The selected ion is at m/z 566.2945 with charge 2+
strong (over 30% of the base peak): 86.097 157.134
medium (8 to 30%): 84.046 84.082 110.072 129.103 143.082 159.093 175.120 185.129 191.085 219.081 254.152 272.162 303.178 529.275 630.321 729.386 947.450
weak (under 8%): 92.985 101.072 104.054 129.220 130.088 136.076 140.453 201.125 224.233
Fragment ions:
imm(L/I)	86.097
a2+	157.134
y5+	630.321
b2+	185.129
y4+	529.275
y6+	729.386
y2+	303.178
b3-H2O+	254.152
int. SM-CO	191.085
b3+	272.162
y1+	175.120
imm(E-H2O)	84.046
int. SM	219.081
imm(M)	104.054
int. LS	201.125
imm(Q)	101.072
Putative peptide: ALSMVTPEQR (confidence 0.99)
Cleavages seen: 7 of 9
Protein: Farnesyl diphosphate synthase (SMACR_03244, A0A8S9A2J7)
Location: 266-275
Observed mass: 1130.574 Da
Order not shown by the fragments: A1-L2, P7-E8

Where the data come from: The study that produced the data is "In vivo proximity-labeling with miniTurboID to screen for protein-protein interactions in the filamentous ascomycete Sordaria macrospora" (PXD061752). Sample origin: Sordaria macrospora. Sample details: material: mycelium, biotin affinity-enriched proteins; medium: Biomalt maize medium. Protease used: trypsin. Acquisition instrument: Q Exactive HF. Note that fragments of known charge are reported as if singly charged.